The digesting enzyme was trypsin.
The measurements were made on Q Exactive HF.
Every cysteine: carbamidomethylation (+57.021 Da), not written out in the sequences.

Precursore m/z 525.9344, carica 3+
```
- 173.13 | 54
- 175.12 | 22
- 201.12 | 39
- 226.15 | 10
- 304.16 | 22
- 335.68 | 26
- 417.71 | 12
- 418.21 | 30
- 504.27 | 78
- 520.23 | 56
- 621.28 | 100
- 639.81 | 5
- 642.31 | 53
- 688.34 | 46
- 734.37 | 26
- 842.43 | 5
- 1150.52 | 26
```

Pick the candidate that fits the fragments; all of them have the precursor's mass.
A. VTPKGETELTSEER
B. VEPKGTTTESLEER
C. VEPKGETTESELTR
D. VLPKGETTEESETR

The answer is A. Match counts for b and y ions: 10 for A, 2 for B, 4 for C and 2 for D.

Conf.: confident, 99%
Annotation: [(175.12, "y1"), (304.16, "y2"), (520.23, "y4"), (621.28, "y5"), (734.37, "y6"), (1150.52, "y10"), (639.81, "y11++"), (688.34, "y12++"), (201.12, "b2"), (842.43, "b8"), (173.13, "a2"), (226.15, "internal PK"), (642.31, "internal PKGETE")]